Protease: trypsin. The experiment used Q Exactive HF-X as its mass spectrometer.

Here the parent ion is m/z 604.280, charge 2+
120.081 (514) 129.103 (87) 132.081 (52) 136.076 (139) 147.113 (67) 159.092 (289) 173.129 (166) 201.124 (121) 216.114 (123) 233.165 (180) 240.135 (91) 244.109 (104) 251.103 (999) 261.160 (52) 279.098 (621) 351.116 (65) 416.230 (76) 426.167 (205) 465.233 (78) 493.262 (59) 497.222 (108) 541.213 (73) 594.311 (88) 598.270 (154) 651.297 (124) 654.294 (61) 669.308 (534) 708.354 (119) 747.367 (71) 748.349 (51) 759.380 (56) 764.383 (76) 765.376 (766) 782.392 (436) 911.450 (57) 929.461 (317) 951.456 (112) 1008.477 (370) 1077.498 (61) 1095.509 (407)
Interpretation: DYFIATC(+119.00)KK (confidence 0.85) or other (confidence 0.15)
Mods: cysteinylation on C7
Explained intensity: 59%
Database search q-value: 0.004
Marked peaks:
251.103	a2
279.098	b2
669.308	y5
120.081	Imm-F
782.392	y6
929.461	y7
426.167	b3
233.165	internal FI-CO
598.270	y4
136.076	Imm-Y
651.297	y5-H2O
497.222	y3
129.103	y1-H2O
465.233	y7^2
764.383	y6-H2O
147.113	y1
351.116	internal C(+119.00)K
911.450	y7-H2O
261.160	internal FI